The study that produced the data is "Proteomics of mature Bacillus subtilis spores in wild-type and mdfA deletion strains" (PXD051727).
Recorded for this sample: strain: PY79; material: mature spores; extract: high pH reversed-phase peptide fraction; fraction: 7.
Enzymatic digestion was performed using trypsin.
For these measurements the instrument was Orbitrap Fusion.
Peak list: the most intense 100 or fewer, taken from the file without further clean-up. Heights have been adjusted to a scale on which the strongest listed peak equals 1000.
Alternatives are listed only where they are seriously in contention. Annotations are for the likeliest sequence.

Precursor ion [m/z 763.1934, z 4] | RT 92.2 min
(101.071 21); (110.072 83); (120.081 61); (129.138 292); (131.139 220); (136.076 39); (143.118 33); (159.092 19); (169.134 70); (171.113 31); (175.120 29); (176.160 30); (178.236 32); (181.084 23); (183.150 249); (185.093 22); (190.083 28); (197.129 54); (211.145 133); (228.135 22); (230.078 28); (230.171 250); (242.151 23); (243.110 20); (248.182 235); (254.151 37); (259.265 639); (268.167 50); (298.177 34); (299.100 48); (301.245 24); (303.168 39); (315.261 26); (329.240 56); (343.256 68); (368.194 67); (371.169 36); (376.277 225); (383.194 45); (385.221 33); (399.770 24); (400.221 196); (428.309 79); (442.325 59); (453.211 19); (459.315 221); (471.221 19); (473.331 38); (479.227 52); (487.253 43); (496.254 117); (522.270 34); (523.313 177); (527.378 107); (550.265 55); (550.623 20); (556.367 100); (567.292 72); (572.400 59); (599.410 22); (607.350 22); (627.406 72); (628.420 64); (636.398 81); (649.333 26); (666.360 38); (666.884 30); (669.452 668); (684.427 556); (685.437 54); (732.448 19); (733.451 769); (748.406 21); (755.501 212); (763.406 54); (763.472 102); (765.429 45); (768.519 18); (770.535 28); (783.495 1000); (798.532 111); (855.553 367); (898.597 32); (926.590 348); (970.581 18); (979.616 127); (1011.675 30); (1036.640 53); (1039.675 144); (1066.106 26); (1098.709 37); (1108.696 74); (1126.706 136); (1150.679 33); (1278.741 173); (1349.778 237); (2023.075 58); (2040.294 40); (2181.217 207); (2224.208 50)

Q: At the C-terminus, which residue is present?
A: Lysine, written K.

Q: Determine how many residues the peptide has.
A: Residues: 26.

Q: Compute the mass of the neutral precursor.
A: That works out to 3048.744 Da: (m/z − 1.00728) × 4.

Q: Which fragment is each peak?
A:
376.28  y1
523.31  y2
636.40  y3
733.45  y4
343.26  b1
442.33  b2
556.37  b3
627.41  b4
684.43  b5
783.50  b6
979.62  b8
1036.64  b9
1150.68  b10
1278.74  b11
1349.78  b12
459.32  y2-CH4SO
572.40  y3-CH4SO
669.45  y4-CH4SO
768.52  y5-CH4SO
855.55  y6-CH4SO
970.58  y7-CH4SO
315.26  a1
599.41  a4
755.50  a6
228.14  AGV internal
242.15  LAG internal
243.11  NAG internal
254.15  GVP internal
368.19  PVGN internal
371.17  GNQA internal
496.25  PVGNQ internal
567.29  PVGNQA internal
101.07  imm. Q
230.17  tag ion
129.14  tag reporter
131.14  tag reporter

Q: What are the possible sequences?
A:
  (tmt)-LVNAGVPVGNQAVVLAGINDSVPIM(ox)K(tmt) (0.99)

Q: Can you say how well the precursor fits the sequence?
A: Using the theoretical m/z of 763.1926, one obtains an error of +1.1 ppm.

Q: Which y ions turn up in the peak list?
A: y1, y2, y3 and y4.